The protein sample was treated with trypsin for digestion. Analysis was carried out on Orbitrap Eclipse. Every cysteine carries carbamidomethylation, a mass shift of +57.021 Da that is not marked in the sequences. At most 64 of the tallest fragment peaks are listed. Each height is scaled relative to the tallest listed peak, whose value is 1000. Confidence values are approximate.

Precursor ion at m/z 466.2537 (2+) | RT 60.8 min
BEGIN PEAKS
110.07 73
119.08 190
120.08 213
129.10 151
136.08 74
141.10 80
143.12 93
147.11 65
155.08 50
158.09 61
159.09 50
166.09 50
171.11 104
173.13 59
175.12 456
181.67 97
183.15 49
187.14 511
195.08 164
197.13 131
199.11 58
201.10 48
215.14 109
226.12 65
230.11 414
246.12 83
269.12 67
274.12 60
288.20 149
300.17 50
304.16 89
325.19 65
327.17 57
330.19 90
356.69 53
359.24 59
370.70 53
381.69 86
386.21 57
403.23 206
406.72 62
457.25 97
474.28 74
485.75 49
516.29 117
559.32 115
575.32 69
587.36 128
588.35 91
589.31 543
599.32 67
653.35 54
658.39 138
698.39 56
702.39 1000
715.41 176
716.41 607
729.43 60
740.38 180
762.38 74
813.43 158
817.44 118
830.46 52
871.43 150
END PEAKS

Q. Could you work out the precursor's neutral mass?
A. Multiplying (m/z − 1.00728) by 2 gives a neutral mass of 930.493 Da.

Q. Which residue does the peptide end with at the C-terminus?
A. Arginine, i.e. R.

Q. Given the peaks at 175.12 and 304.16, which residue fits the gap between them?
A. A difference of 129.04 is observed; it matches glutamate (E), residue mass 129.04.

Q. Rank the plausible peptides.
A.
1. TQLWVER - confident, 99%

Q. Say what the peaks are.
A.
m/z 158.09: y1-NH3
m/z 159.09: imm W
m/z 175.12: y1
m/z 230.11: b2
m/z 304.16: y2
m/z 325.19: b3-H2O
m/z 386.21: y3-NH3
m/z 403.23: y3
m/z 406.72: y6-H2O++
m/z 457.25: precursor-H2O++
m/z 589.31: y4
m/z 702.39: y5
m/z 813.43: y6-NH3
m/z 830.46: y6
Looks chimeric with: TPAGVVMSHQNVR (3+, m/z 465.91): b2 199.11, y4 516.29, y5 653.35, y6 740.38, y7 871.43